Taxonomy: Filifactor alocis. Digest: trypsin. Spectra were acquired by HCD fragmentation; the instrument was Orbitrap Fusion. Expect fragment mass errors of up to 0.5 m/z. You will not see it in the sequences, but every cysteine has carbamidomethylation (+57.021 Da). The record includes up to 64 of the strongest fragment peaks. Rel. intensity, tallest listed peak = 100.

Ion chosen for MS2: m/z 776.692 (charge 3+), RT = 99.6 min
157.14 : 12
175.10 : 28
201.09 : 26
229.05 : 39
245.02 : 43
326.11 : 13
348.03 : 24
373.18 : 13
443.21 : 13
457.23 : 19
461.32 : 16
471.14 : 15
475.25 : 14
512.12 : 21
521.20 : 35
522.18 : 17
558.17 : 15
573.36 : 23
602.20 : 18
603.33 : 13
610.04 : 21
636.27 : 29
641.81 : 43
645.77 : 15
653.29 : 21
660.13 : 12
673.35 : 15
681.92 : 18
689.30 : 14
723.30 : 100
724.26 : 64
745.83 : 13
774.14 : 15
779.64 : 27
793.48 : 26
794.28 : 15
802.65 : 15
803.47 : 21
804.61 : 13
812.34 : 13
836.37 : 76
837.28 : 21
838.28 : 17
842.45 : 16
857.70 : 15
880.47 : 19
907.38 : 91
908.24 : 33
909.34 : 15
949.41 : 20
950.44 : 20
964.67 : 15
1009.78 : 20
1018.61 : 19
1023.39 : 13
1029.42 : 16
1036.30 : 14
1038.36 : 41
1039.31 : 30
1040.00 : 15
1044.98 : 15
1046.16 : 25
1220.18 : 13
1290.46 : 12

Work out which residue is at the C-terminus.
Residue: arginine (R).

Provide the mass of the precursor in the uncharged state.
Evaluating 3 × (m/z − 1.00728) gives 2327.054 Da.

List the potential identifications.
IDIDMTIEDPM[Oxidation]MALSDQFAR 0.95

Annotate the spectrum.
m/z 175.10: y1
m/z 521.20: y4
m/z 636.27: y5
m/z 723.30: y6
m/z 836.37: y7
m/z 907.38: y8
m/z 1038.36: y9
m/z 641.81: y11++
m/z 229.05: b2
m/z 457.23: b4
m/z 689.30: b6
m/z 1290.46: b11
m/z 645.77: b11++
m/z 803.47: b14++
m/z 201.09: a2
m/z 522.18: y4 isotope
m/z 837.28: y7 isotope
m/z 908.24: y8 isotope
m/z 1039.31: y9 isotope